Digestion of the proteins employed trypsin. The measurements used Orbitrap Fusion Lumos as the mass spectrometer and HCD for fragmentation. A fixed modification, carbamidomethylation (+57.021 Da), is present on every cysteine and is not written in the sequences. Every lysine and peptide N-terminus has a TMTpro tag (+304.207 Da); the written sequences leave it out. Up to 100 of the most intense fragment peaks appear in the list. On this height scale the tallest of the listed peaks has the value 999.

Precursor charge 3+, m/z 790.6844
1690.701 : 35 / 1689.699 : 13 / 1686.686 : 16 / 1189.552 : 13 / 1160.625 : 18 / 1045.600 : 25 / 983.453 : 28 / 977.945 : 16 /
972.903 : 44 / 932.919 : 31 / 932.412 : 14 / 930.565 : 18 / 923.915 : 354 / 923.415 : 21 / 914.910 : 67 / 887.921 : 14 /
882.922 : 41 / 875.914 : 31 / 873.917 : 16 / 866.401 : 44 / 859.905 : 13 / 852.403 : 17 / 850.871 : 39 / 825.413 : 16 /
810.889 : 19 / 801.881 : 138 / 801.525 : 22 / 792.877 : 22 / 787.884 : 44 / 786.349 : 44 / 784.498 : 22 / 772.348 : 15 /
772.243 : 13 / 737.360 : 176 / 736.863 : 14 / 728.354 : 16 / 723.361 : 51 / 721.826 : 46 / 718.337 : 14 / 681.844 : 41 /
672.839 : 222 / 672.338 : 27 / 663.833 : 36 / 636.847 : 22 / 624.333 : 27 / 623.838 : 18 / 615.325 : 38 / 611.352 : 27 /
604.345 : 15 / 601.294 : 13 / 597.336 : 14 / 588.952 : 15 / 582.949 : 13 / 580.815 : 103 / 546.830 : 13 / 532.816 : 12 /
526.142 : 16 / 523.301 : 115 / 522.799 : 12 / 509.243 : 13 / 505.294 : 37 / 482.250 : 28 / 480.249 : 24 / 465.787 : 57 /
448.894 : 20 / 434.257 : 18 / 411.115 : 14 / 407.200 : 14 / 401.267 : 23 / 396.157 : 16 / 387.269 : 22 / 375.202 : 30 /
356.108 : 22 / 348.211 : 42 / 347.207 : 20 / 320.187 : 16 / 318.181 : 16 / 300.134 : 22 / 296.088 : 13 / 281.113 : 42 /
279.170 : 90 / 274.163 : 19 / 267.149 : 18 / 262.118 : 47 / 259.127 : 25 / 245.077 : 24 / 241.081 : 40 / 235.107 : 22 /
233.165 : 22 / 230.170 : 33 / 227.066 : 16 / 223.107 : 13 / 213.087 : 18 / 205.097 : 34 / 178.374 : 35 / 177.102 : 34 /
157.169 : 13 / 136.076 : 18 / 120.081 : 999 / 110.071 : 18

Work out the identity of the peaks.
- 279.17: y2 +FL
- 801.53: b4
- 401.27: b4²⁺
- 930.57: b5 +E
- 465.79: b5²⁺
- 1045.60: b6 +D
- 523.30: b6²⁺
- 1160.63: b7 +D
- 580.82: b7²⁺
- 721.83: b9²⁺ +S[+79.9663]D
- 786.35: b10²⁺ +E
- 850.87: b11²⁺ +E
- 972.90: b13²⁺ +ED
- 784.50: b4-NH3
- 615.33: b8-H3PO4²⁺
- 672.84: b9-H3PO4²⁺
- 737.36: b10-H3PO4²⁺
- 801.88: b11-H3PO4²⁺
- 866.40: b12-H3PO4²⁺
- 923.92: b13-H3PO4²⁺
- 227.07: int. ED-H2O
- 245.08: int. ED
- 120.08: Imm-F

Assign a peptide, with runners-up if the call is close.
RNLLEDDS[+79.9663]DEEEDFFL [very high, 99%]

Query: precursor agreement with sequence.
The expected m/z is 790.6830, making the error +1.7 ppm.

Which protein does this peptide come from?
Vesicle-associated membrane protein 4 (Vamp4, O70480), residues 23 to 38.

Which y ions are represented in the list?
y2.